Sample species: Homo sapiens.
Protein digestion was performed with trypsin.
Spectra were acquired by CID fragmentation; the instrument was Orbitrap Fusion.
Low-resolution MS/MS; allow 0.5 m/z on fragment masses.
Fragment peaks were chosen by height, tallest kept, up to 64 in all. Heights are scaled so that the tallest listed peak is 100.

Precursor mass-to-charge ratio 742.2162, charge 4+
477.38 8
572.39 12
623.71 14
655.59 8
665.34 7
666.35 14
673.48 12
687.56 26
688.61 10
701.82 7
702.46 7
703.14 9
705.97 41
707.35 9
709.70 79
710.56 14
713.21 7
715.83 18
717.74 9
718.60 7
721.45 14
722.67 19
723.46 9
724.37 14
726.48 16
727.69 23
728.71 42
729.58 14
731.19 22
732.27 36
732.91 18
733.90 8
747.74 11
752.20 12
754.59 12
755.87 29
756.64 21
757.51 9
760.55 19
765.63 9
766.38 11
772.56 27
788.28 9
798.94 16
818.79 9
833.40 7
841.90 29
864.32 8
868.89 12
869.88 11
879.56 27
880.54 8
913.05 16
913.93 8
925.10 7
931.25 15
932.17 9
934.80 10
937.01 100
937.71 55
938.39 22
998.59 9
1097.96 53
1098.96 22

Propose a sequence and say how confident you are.
(tmt)-TIQTVPTGAK(tmt)PAILTATRPITK(tmt) (almost certain)

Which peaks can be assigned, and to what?
1097.96 -> y17++, 728.71 -> b10++, 732.27 -> y17+++, 772.56 -> b5, 687.56 -> y4, 673.48 -> b4, 572.39 -> b3, 934.80 -> y13++, 688.61 -> y4 isotope, 998.59 -> y15++ or y7-NH3, 477.38 -> y2, 655.59 -> b4-H2O